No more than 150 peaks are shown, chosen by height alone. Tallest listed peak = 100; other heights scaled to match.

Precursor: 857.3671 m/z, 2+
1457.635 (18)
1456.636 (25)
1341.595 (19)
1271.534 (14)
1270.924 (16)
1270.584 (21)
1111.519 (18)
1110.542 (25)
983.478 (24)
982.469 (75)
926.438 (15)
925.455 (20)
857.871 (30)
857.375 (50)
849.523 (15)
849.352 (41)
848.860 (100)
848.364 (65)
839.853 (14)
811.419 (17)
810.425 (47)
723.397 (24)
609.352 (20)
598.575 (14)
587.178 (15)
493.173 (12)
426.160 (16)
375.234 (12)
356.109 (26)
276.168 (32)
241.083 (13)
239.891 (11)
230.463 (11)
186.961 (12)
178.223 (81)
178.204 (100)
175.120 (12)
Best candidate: QEDAC[+57.0215]QGDSGGPHVTR - 0.99
Mods: carbamidomethylation on C5
Molecular formula: C66H104N24O28S
Calculated mass: 1712.7173 Da
Explained intensity: 64%
Bonds covered: 12 of 15
Interpreted peaks:
ion	m/z
y1	175.120
y2	276.168
y3	375.234
y5	609.352
y7	723.397
y8	810.425
y9	925.455
y10	982.469
y11	1110.542
y12	1270.584
y13	1341.595
y14	1456.636
b2-NH3	241.083
b3-NH3	356.109
b4-H2O	426.160
b5-NH3	587.178
p-H2O 2+	848.364
p-NH3 2+	848.860
p 2+	857.375
p 2+ isotope	857.871
y10 isotope	983.478
y14 isotope	1457.635

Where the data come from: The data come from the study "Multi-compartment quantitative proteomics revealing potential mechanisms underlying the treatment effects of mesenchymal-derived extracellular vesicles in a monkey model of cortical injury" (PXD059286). The sample was sourced from Macaca mulatta. Enzymatic digestion was performed using trypsin. Instrument: Orbitrap Fusion Lumos (fragmentation by HCD).